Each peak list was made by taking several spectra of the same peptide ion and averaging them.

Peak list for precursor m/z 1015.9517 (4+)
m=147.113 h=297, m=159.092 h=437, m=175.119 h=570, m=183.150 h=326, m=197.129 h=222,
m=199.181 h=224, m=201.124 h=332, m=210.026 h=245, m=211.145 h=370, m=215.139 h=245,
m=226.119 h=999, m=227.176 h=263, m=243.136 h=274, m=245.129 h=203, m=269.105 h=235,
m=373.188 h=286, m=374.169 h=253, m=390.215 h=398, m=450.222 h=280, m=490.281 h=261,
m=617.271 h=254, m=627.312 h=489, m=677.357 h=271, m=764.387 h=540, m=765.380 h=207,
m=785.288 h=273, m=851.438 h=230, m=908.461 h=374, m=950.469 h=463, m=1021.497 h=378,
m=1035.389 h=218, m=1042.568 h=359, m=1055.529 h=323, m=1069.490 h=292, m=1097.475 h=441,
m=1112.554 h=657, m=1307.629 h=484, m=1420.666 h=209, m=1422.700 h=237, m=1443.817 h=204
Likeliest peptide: HMN(deam)ADTDYSIAEAAFN(deam)KGETAMTIN(deam)GPWAWSNIDTSK
Confidence in the match: 0.60
Alternative assignments: other - 0.40
Fragment assignments: y1 147.113, y4 450.222, y6 677.357, y7 764.387, y8 950.469, y9 1021.497, b2 269.105, y3-H2O++ 159.092, y7-NH3++ 374.169, y7 13C 765.380

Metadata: The sample is from Escherichia coli. Frag. method: HCD.